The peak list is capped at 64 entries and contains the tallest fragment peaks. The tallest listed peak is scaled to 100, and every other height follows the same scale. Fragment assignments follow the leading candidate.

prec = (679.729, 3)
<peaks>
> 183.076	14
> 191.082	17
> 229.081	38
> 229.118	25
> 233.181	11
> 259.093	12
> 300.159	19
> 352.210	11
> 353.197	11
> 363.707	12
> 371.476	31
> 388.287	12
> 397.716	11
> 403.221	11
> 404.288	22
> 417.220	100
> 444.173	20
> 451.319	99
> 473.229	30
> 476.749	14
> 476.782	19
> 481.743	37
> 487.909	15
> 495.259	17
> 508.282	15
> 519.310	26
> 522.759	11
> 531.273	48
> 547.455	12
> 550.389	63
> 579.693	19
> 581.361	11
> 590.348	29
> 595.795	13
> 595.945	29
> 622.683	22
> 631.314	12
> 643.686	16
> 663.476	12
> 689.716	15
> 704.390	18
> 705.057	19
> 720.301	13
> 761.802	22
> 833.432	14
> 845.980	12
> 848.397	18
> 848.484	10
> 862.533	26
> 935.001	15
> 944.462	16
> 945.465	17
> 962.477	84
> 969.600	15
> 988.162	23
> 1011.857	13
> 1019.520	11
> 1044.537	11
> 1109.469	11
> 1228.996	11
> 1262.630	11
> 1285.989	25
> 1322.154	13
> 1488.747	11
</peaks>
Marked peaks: 451.319 -> y1 +K(+304.21), 550.389 -> y2 +V, 663.476 -> y3 +I, 404.288 -> b1 +(+304.21)-V, 519.310 -> b2 +D, 590.348 -> b3 +A, 704.390 -> b4 +N, 833.432 -> b5 +E, 962.477 -> b6 +E, 944.462 -> b6-H2O, 444.173 -> int(ANEE), 945.465 -> b6-H2O M+1
Peptide call: (+304.21)-VDANEEVEALIVK(+304.21)
P(correct): 0.99
Other candidates: none in contention
Chemical formula: C78[13C]14H155N17[15N]4O29
Monoisotopic mass: 2036.1651 Da
Intensity explained: 30%
Measured neutral mass: 2036.165 Da
Order not fixed by the main ion series: V7-L10

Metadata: The sample comes from Homo sapiens. Sample conditions: run type: fraction series; material: spinal cord tissue; extract: high-pH reversed-phase peptide fraction; fraction: 62. Proteolysis was carried out with trypsin. Acquired on Orbitrap Astral with HCD.